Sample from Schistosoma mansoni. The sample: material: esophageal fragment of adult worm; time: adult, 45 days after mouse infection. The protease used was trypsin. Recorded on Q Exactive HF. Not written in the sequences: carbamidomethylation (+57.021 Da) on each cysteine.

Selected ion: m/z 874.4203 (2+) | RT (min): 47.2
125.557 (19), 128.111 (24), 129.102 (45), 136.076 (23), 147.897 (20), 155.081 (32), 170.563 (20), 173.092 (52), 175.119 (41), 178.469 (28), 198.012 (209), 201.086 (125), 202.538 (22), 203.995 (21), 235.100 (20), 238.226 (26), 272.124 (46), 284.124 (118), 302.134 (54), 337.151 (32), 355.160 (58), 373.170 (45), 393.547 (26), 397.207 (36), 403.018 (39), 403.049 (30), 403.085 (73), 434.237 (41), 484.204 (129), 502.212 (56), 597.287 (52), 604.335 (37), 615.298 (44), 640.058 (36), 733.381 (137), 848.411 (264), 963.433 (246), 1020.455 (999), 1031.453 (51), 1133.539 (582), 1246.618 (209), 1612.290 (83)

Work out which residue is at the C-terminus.
Arginine (R)

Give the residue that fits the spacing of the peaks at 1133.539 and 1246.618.
The peaks are 113.079 apart, matching leucine or isoleucine (L/I) with residue mass 113.084.

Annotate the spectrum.
y1 +R 175.119; y4 +TGT 434.237; y6 +AV 604.335; y7 +E 733.381; y8 +D 848.411; y9 +N(deam) 963.433; y10 +G 1020.455; y11 +I 1133.539; y12 +I 1246.618; b2 +AE 201.086; b3 +A 272.124; b4 +T 373.170; b5 +E 502.212; b6 +I 615.298; b4-H2O 355.160; b5-H2O 484.204; b6-H2O 597.287; a2 173.092; int EAT-H2O 284.124; int EAT 302.134

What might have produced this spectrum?
AEATEIIGN(deam)DEAVTGTR
How sure: 0.99
Runners-up: none

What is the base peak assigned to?
Ion: y10. m/z: 1020.455. Corresponds to the last 10 residues (GNDEAVTGTR), charge 1+.